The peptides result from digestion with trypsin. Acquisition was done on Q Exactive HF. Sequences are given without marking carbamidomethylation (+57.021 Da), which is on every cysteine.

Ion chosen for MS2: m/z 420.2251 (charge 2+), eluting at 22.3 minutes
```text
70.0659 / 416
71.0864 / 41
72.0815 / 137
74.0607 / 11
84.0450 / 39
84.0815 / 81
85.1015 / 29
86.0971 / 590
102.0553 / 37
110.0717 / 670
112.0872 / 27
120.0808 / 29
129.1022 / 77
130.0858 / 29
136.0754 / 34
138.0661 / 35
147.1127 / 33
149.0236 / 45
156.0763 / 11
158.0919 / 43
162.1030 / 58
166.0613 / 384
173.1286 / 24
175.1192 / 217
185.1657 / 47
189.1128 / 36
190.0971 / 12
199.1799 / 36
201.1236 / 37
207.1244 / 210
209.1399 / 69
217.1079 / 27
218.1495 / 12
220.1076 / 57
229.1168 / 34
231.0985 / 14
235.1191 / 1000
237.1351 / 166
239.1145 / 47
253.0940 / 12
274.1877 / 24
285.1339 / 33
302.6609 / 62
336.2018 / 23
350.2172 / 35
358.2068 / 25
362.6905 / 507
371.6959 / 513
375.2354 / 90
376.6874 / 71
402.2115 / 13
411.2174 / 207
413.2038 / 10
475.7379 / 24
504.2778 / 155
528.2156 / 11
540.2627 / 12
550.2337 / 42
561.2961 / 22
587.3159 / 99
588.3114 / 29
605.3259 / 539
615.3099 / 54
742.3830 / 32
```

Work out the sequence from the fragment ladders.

With a charge of 2+, the precursor at m/z 420.2251 amounts to 838.436 Da as a neutral molecule.

Starting from water plus a proton (19.018), the y series reads from the C-terminus:
y1 175.1192: +156.1014 = R
y2 274.1877: +99.0685 = V
y3 375.2354: +101.0477 = T
y4 504.2778: +129.0424 = E
y5 605.3259: +101.0481 = T
y6 742.3830: +137.0571 = H
What is left from the last y ion to MH+: 97.06 = P

We match the spectrum to PHTETVR, calculated mass 838.430 Da.

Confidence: 99%
Assignments:
mz,ion
70.07,P immonium
72.08,V immonium
74.06,T immonium
84.05,E-H2O immonium
102.06,E immonium
110.07,H immonium
112.09,R-NH3 immonium
158.09,y1-NH3
173.13,int TV-CO
175.12,y1
201.12,int TV
207.12,a2
217.11,b2-H2O
231.10,int TE
235.12,b2
239.11,int HT
274.19,y2
358.21,y3-NH3
362.69,y6-H2O++
371.70,y6++
375.24,y3
411.22,precursor-H2O++
504.28,y4
587.32,y5-H2O
605.33,y5
742.38,y6